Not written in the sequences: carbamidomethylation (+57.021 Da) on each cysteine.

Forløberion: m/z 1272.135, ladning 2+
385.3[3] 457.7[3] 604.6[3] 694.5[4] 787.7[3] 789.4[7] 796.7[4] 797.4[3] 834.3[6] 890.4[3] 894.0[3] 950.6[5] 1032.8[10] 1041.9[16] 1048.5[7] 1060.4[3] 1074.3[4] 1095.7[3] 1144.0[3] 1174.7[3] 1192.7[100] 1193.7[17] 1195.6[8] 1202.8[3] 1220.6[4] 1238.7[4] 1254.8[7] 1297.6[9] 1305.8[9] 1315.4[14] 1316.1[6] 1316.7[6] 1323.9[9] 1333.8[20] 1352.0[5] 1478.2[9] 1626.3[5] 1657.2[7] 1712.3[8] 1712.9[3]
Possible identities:
1) STATTPTATSFTAIPSSSLGTTWTR | fairly high
Modifications: none
Matched intensity: 64%
Backbone bonds with an ion: 6 of 24
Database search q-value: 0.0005
Source protein: Mucin-5B (MUC5B, Q9HC84)
Interpreted peaks: 1032.8: y20-H2O^2; 1041.9: y20^2; 1048.5: b11-H2O; 1095.7: y10; 1174.7: y11-H2O; 1192.7: y11; 1193.7: y11 13C; 1220.6: b13-H2O; 1238.7: b13; 1305.8: y12; 1323.9: a14; 1333.8: b14-H2O; 1352.0: b14; 1478.2: y14; 1712.3: y16

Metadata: organism=Homo sapiens. Conditions of this sample: strain: MCF-7; material: cells; extract: immunoprecipitate, in-gel trypsin digest. Digestion was done with trypsin. Fragment masses are of low resolution, good to about 0.5 m/z.